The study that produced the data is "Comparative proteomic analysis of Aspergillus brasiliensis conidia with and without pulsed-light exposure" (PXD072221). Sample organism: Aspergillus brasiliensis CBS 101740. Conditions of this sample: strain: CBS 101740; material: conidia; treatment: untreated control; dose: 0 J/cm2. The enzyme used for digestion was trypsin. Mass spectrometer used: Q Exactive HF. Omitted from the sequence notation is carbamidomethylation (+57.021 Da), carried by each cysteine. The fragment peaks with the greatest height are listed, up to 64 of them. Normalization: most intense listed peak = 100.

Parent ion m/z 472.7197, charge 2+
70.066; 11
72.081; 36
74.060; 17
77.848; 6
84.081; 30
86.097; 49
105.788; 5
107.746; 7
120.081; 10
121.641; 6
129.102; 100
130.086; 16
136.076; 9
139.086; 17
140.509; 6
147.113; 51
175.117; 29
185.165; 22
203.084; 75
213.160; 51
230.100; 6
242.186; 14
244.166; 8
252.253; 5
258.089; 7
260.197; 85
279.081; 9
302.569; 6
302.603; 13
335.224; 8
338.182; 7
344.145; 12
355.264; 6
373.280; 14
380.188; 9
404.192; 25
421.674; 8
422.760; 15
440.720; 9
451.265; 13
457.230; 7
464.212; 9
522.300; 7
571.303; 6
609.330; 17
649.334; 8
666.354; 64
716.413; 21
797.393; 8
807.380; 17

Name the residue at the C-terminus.
R = arginine.

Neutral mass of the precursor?
By the relation M = (m/z − 1.00728) × 2, M is 943.425 Da.

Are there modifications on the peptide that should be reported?
Yes, the peptide carries oxidation on M1.

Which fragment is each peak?
175.117 → y1 +R
338.182 → y2 +Y
451.265 → y3 +L
522.300 → y4 +A
609.330 → y5 +S
666.354 → y6 +G
797.393 → y7 +M
279.081 → b2 +M[Oxidation]M
649.334 → y6-17
440.720 → parent-64(2+)
464.212 → parent-17(2+)
86.097 → imm(L/I)
136.076 → imm(Y)

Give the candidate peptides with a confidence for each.
M[Oxidation]MGSALYR
Confidence: 90%
Also possible: MM[Oxidation]GSALYR (5%)

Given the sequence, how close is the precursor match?
Error in ppm: -0.8 (calculated m/z 472.7201).

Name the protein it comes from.
linoleate 8R-lipoxygenase (ASPBRDRAFT_127895, A0A1L9UH05), residues 711 to 718.

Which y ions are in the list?
y1, y2, y3, y4, y5, y6 and y7.

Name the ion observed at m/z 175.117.
m/z 175.117 represents y1, namely the last residue (R), charge 1+.